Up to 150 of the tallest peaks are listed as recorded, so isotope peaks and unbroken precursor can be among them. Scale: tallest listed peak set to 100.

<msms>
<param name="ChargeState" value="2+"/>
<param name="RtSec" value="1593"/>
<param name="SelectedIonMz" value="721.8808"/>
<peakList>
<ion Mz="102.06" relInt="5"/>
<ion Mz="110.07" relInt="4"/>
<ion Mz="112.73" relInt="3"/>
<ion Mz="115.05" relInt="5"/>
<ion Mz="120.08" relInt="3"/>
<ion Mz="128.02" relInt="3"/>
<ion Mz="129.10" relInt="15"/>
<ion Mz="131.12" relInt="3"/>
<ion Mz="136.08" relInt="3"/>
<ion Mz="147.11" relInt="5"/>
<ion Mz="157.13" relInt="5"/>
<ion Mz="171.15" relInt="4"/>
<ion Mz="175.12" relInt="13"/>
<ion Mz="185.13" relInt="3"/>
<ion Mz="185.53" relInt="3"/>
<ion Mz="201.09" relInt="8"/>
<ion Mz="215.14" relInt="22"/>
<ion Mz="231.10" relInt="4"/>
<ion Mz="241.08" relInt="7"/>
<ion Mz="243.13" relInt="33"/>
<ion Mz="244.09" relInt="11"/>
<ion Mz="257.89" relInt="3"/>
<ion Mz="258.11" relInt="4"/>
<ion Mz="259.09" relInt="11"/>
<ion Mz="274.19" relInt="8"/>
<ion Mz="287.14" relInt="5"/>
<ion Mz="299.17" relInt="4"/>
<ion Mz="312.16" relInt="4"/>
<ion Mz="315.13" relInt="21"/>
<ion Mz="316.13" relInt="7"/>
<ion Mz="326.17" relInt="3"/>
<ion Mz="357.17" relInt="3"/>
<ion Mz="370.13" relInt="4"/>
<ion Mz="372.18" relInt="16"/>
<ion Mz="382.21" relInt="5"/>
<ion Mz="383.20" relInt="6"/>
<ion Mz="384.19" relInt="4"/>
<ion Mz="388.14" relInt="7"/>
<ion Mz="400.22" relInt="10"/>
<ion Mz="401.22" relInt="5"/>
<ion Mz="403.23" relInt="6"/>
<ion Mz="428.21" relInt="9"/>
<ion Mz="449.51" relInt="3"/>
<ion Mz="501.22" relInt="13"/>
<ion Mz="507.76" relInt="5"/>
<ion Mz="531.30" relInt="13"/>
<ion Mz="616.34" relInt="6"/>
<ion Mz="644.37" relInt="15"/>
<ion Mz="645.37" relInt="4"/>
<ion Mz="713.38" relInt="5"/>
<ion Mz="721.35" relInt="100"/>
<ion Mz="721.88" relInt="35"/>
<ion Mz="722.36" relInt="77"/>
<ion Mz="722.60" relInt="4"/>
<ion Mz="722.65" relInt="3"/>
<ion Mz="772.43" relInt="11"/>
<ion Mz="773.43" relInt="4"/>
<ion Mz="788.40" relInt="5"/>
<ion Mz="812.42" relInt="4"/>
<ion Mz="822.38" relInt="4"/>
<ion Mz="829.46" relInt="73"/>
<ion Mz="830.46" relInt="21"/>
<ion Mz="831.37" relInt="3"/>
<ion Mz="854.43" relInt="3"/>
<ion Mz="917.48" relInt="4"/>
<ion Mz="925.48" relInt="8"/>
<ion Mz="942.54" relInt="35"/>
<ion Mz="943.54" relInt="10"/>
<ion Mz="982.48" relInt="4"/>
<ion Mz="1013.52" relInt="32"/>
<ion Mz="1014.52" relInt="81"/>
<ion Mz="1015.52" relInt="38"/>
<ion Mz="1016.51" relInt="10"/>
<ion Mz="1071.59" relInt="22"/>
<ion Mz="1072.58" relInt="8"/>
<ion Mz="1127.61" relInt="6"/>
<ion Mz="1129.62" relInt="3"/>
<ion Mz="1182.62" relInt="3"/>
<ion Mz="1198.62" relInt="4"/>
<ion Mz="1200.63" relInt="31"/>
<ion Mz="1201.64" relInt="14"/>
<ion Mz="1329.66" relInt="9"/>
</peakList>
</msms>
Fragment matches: 175.12 [y1+ +R] | 274.19 [y2+ +V] | 403.23 [y3+ +E] | 531.30 [y4+ +Q] | 644.37 [y5+ +L] | 772.43 [y6+ +Q] | 829.46 [y7+ +G] | 942.54 [y8+ +L] | 1071.59 [y9+ +E] | 1200.63 [y10+ +E] | 1329.66 [y11+ +E] | 243.13 [b2+ +IE] | 372.18 [b3+ +E] | 501.22 [b4+ +E] | 812.42 [y7-NH3+] | 1182.62 [y10-H2O+] | 215.14 [a2+] | 713.38 [precursor-NH3++] | 721.88 [precursor++] | 231.10 [internal EE-CO] | 241.08 [internal EE-H2O] | 258.11 [internal QE] | 259.09 [internal EE] | 299.17 [internal LGQ] | 357.17 [internal QEV] | 370.13 [internal EEE-H2O] | 388.14 [internal EEE] | 428.21 [internal ELGQ] | 102.06 [immonium E] | 645.37 [y5+ isotope] | 773.43 [y6+ isotope] | 830.46 [y7+ isotope] | 943.54 [y8+ isotope] | 1201.64 [y10+ isotope]
Interpretation: IEEELGQLQEVR (confident, 99%)
Calculated mass: 1441.7413 Da
Mass error: +4.0 ppm
Matched intensity: 46%
Bond coverage: 11 of 11
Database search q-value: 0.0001
Protein match: GTP 3',8-cyclase (moaA, A0A1M6ACG8)
Neutral mass: 1441.747 Da

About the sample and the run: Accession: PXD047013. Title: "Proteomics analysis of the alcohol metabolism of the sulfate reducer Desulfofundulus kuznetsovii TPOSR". organism=Desulfofundulus sp. TPOSR. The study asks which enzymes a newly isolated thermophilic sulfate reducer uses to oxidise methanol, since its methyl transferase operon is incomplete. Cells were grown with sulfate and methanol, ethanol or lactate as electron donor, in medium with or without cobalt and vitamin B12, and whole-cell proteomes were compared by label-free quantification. The sample: strain: TPOSR (DSM 110707); genome: GCF_011393055.1; material: cells; treatment: lactate (20 mM) as electron donor; time: mid-exponential phase. Proteolysis was carried out with trypsin. Data were collected with HCD fragmentation on Orbitrap Exploris 480.